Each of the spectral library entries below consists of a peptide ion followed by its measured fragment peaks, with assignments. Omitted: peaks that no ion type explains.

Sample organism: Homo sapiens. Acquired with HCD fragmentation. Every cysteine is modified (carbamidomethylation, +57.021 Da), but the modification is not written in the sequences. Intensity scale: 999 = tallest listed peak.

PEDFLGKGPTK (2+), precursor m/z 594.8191
120.082 109 imm(F)
127.087 28 internal GP-CO
129.103 222 y1-H2O
130.087 76 y1-NH3
147.114 115 y1
155.082 26 internal GP
186.124 136 internal GK
199.109 853 a2
227.104 624 b2
230.151 47 y2-H2O
235.108 85 internal DF-CO
245.077 50 internal ED
248.162 53 y2
256.130 59 internal GPT
263.104 122 internal DF
299.209 50 internal LGK
327.203 54 y3-H2O
342.131 999 b3
345.215 173 y3
374.136 49 internal EDF-H2O
376.188 53 internal DFL
384.226 124 y4-H2O
392.147 82 internal EDF
402.236 884 y4
433.212 49 internal DFLG
461.204 266 a4
481.770 25 y9(2+)
489.200 246 b4
512.318 26 y5-H2O
530.333 147 y5
537.290 28 y10-H2O(2+)
569.343 181 y6-H2O
574.289 223 a5
585.815 54 precursor-H2O(2+)
587.354 940 y6
602.283 78 b5
682.424 84 y7-H2O
700.440 465 y7
826.406 25 b8-H2O
829.497 55 y8-H2O
847.507 452 y8
944.525 135 y9-H2O
945.508 54 y9-NH3
962.535 906 y9
1073.563 89 y10-H2O
1091.578 406 y10
Reliability: very strong, 99%